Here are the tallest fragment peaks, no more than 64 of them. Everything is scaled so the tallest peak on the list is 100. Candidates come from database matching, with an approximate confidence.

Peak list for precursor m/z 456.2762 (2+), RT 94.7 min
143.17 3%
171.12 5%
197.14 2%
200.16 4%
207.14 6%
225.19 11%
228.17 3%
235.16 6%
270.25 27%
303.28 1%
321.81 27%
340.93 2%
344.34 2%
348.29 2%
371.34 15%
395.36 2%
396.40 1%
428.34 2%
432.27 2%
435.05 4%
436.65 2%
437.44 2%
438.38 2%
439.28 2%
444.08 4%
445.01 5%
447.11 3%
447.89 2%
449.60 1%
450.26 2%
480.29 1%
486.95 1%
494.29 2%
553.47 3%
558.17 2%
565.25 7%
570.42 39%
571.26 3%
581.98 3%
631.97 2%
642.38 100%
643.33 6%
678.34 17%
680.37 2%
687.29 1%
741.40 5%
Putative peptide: GLVPLWAR (fairly high, 90%)
Elemental formula: C44H70N12O9; Calculated monoisotopic mass: 910.5389 Da; Explained intensity: 55%; Backbone bonds with an ion: 2 of 7; Stretches of unproven order: G1-L2, P4-R8
Peak assignments: 143.17 a(2)+, 171.12 b(2)+, 228.17 y(2)-H2O+, 270.25 b(3)+, 321.81 y(5)++, 371.34 y(6)++, 642.38 y(5)+, 643.33 y(5)+ isotope, 741.40 y(6)+

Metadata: The material is from Magallana gigas. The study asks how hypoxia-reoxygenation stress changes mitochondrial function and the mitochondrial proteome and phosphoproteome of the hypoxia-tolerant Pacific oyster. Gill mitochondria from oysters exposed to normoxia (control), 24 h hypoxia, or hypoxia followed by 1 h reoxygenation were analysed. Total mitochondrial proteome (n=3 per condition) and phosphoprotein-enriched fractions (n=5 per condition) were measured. The sample: material: gill mitochondria; extract: phosphoprotein-enriched mitochondrial proteins. The protease here was trypsin. Fragmentation was done with CID. MS2 resolution: low (0.5 m/z tolerance).